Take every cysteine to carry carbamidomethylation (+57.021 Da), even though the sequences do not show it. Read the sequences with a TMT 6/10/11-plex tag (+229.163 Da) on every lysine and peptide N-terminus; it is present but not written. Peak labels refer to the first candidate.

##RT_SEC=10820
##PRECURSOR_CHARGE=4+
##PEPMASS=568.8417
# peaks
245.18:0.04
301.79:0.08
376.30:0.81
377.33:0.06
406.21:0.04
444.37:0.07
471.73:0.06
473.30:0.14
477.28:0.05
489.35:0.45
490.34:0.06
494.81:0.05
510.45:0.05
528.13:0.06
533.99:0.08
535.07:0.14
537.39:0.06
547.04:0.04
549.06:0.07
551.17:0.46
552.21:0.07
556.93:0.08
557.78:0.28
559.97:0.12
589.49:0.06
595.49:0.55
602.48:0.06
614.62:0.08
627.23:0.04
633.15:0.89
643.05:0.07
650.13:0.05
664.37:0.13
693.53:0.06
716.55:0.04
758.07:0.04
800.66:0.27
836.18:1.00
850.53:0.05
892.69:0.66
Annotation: y1 (376.30) | y2 (489.35) | y2^2 (245.18) | y3 (602.48) | y3^2 (301.79) | y8^2 (556.93) | y9^2 (614.62) | y11^2 (693.53) | b11^2 (716.55) | b13^2 (800.66) | b14^2 (836.18) | b15^2 (892.69) | b3-H2O (537.39) | y1 iso1 (377.33) | y2 iso1 (490.34)
Interpretation: VLLFNATGDRDPAALLK (very high, 99%)
PTMs: only the fixed ones | Share of listed intensity explained: 51% | Backbone bonds with an ion: 8 of 16 | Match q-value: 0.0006 | From protein: Folylpolyglutamate synthase, mitochondrial (FPGS, Q05932) | Taxon: Homo sapiens | Measured neutral mass: 2271.338 Da | Order not fixed by the main ion series: V1-A6, T7-G8, R10-D11, P12-A13

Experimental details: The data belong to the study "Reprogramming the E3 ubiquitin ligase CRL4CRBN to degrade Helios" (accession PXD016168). Sample species: Homo sapiens. Experimental condition: run type: fraction series; strain: Jurkat; material: cells; health: T-cell acute lymphoblastic leukemia cell line; time: 4 hours; tmt channels: vehicle (DMSO) x3, ALV1 1 µM, ALV2 1 µM; fraction: 9. The protease used was trypsin. The mass spectrometer used was Orbitrap Fusion Lumos, with CID as the fragmentation method. Expect fragment mass errors of up to 0.5 m/z.